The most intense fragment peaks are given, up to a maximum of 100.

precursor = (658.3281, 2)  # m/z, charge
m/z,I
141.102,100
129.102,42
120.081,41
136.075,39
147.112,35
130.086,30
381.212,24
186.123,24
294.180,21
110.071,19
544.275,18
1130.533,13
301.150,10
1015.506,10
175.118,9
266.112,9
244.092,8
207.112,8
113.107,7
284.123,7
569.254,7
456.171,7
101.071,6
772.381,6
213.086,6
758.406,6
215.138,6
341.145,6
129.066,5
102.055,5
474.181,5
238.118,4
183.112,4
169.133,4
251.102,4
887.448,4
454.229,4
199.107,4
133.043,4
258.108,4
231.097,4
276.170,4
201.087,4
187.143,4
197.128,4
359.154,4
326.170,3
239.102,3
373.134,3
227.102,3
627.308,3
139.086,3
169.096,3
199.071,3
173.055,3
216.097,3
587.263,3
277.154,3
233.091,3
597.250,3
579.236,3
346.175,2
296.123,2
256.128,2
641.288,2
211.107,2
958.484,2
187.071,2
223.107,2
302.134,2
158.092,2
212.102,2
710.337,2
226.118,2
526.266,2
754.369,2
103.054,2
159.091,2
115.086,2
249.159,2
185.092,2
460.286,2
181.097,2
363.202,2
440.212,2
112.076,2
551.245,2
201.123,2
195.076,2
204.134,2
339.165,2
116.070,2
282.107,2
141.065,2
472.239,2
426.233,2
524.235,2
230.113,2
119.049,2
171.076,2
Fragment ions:
ion	m/z
y1	147.112
y2	294.180
y3	381.212
y4	544.275
y6	758.406
y7	887.448
y8	958.484
y9	1015.506
y10	1130.533
b1	186.123
b2	301.150
b7	772.381
y1-H2O	129.102
y1-NH3	130.086
y2-H2O	276.170
y2-NH3	277.154
y3-H2O	363.202
y4-H2O	526.266
b2-NH3	284.123
b3-NH3	341.145
b6-H2O	641.288
b7-H2O	754.369
int(GA-CO)	101.071
int(GA)	129.066
int(DG)	173.055
int(TL-CO)	187.143
int(TL-H2O)	197.128
int(AE)	201.087
int(ET-H2O)	213.086
int(TL)	215.138
int(YS-CO)	223.107
int(ET)	231.097
int(YS-H2O)	233.091
int(DGA)	244.092
int(YS)	251.102
int(GAE)	258.108
int(AET)	302.134
int(GAET)	359.154
int(DGAE)	373.134
imm E	102.055
imm F	120.081
imm Y	136.075
Likeliest peptide: [+57.0215]-KDGAETLYSFK
Assignment confidence: 80%
Lower-ranked matches: K[+57.0215]DGAETLYSFK [10%]
Precursor neutral mass: 1314.642 Da

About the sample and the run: The sample was obtained from Rattus norvegicus. Conditions of this sample: method: nanoLC-MS/MS, data-dependent acquisition, label-free. Digestion: trypsin.